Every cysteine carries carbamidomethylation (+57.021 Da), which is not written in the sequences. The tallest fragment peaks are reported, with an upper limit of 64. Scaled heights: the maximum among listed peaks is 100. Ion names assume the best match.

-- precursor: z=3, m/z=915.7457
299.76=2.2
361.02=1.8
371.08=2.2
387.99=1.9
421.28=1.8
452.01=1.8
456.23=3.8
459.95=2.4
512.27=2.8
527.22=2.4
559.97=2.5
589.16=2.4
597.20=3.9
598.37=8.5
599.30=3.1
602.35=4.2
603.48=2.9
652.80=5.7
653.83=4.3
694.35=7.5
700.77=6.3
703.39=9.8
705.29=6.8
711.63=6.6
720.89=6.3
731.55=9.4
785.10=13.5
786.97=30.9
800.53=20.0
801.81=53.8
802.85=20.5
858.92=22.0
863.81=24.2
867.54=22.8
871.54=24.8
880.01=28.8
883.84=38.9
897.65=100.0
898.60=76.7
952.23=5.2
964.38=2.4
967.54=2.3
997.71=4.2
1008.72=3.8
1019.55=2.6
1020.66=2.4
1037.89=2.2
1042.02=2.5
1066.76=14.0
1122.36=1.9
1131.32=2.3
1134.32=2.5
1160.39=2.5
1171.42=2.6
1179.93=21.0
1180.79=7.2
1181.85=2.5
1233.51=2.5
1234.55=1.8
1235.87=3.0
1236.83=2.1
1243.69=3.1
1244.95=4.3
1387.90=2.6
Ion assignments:
- 703.39: y6
- 731.55: y13++
- 1066.76: y19++
- 1179.93: y21++
- 786.97: y21+++
- 387.99: b3
- 720.89: b13++
- 785.10: b14++
- 1160.39: y10-NH3
Sequences that fit:
* EEEPENNTVIEGVKEESQ[Deamidated]PDENTK, probability 50%
* EEEPEN[Deamidated]NTVIEGVKEESQPDENTK, probability 20%
* EEEPENN[Deamidated]TVIEGVKEESQPDENTK, probability 10%
* EEEPENNTVIEGVKEESQPDEN[Deamidated]TK, probability 5%
* other, probability 15%
Measured neutral mass: 2744.215 Da

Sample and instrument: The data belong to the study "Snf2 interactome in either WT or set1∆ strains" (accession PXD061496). Sample: Saccharomyces cerevisiae. The study asks whether the histone H3K4 methyltransferase complex SET1C/COMPASS interacts with and methylates the SWI/SNF remodeler subunit Snf2 in vivo. GFP-tagged Snf2 was affinity-purified with GFP nanobodies from wild-type and set1 deletion yeast strains (three biological replicates each, plus untagged controls), and co-purifying proteins and modifications were identified by LC-MS/MS. The digesting enzyme was trypsin. Acquisition was done on Orbitrap Fusion. Expect fragment mass errors of up to 0.5 m/z.